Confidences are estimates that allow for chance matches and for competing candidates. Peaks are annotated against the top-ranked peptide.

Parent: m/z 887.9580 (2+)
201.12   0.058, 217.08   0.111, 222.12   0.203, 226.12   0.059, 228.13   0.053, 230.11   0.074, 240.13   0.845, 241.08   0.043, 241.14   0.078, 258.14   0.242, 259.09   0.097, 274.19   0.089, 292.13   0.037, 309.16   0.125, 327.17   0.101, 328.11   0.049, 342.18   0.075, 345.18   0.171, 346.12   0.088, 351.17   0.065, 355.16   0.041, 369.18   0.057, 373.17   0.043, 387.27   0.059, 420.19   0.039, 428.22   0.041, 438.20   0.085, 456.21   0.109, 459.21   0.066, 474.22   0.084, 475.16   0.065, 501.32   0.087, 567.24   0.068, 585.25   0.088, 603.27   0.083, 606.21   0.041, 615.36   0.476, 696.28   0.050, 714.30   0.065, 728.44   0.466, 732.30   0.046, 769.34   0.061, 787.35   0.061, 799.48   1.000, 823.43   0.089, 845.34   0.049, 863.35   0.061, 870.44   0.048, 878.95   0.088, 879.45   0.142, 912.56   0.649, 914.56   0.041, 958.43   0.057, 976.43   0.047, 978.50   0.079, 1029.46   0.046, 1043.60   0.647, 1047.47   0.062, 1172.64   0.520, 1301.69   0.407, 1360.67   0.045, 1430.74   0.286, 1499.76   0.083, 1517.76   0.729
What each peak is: {"274.19": "y2 +VR", "387.27": "y3 +I", "501.32": "y4 +N", "615.36": "y5 +N", "728.44": "y6 +I", "799.48": "y7 +A", "912.56": "y8 +L", "1043.60": "y9 +M", "1172.64": "y10 +E", "1301.69": "y11 +E", "1430.74": "y12 +E", "1517.76": "y13 +S", "823.43": "y14²⁺ +K", "258.14": "b2 +EK", "345.18": "b3 +S", "474.22": "b4 +E", "603.27": "b5 +E", "732.30": "b6 +E", "863.35": "b7 +M", "976.43": "b8 +L", "1047.47": "b9 +A", "1499.76": "y13-H2O", "240.13": "b2-H2O", "327.17": "b3-H2O", "456.21": "b4-H2O", "585.25": "b5-H2O", "714.30": "b6-H2O", "845.34": "b7-H2O", "958.43": "b8-H2O", "1029.46": "b9-H2O", "878.95": "parent-H2O²⁺", "879.45": "parent-NH3²⁺", "217.08": "int. SE", "342.18": "int. INN"}
Possible sequences:
- EKSEEEMLAINNIVR 99%
PTMs: none; Formula: C74H127N21O27S; Calculated mass: 1773.8931 Da; Intensity explained: 81%; Bond coverage: 13 of 14; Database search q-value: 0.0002; Source protein: Pyrethroid hydrolase Ces2e (Ces2e, G3V7J5)

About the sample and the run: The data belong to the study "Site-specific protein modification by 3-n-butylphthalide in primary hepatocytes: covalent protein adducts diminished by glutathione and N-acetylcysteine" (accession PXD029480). Origin (species): Rattus norvegicus. Proteolytic enzyme: trypsin. Analysis was carried out on Q Exactive HF-X.